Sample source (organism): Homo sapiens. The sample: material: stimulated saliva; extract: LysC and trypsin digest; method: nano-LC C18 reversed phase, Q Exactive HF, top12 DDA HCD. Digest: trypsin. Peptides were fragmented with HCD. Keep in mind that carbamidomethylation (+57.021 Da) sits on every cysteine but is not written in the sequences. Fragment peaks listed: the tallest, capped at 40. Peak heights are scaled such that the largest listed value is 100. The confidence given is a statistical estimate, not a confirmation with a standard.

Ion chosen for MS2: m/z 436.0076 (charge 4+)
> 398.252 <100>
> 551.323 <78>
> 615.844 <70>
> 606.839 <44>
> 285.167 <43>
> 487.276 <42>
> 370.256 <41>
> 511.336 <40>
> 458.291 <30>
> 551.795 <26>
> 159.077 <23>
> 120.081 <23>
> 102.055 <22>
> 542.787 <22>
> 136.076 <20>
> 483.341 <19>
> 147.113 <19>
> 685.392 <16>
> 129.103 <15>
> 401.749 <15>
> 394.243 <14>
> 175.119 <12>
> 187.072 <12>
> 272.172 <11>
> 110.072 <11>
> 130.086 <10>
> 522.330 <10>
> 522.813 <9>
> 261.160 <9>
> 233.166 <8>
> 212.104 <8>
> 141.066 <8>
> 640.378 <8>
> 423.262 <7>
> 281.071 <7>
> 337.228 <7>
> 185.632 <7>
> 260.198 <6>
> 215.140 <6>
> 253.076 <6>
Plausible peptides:
#1 RQLLEGELETLRRK: 99%
Modifications: none | Precursor mass error: +0.4 ppm | Bonds covered: 9 of 13 | Protein: Periplakin (PPL, O60437) | Species: Homo sapiens | Observed mass: 1740.001 Da | Residues whose order the peaks leave open: R1-Q2, T10-R13
Explained peaks:
> 398.252 <100> (b3)
> 551.323 <78> (y9++)
> 615.844 <70> (y10++)
> 606.839 <44> (y10-H2O++)
> 285.167 <43> (b2)
> 487.276 <42> (none)
> 370.256 <41> (a3)
> 511.336 <40> (b4)
> 458.291 <30> (y7++)
> 551.795 <26> (none)
> 159.077 <23> (internal EG-CO)
> 120.081 <23> (none)
> 102.055 <22> (imm(E))
> 542.787 <22> (none)
> 136.076 <20> (none)
> 483.341 <19> (a4)
> 147.113 <19> (y1)
> 685.392 <16> (none)
> 129.103 <15> (y1-H2O)
> 401.749 <15> (y6++)
> 394.243 <14> (none)
> 175.119 <12> (none)
> 187.072 <12> (internal EG)
> 272.172 <11> (none)
> 110.072 <11> (none)
> 130.086 <10> (y1-NH3)
> 522.330 <10> (none)
> 522.813 <9> (y8++)
> 261.160 <9> (none)
> 233.166 <8> (none)
> 212.104 <8> (none)
> 141.066 <8> (none)
> 640.378 <8> (b5)
> 423.262 <7> (none)
> 281.071 <7> (none)
> 337.228 <7> (y5++)
> 185.632 <7> (none)
> 260.198 <6> (none)
> 215.140 <6> (internal TL)
> 253.076 <6> (none)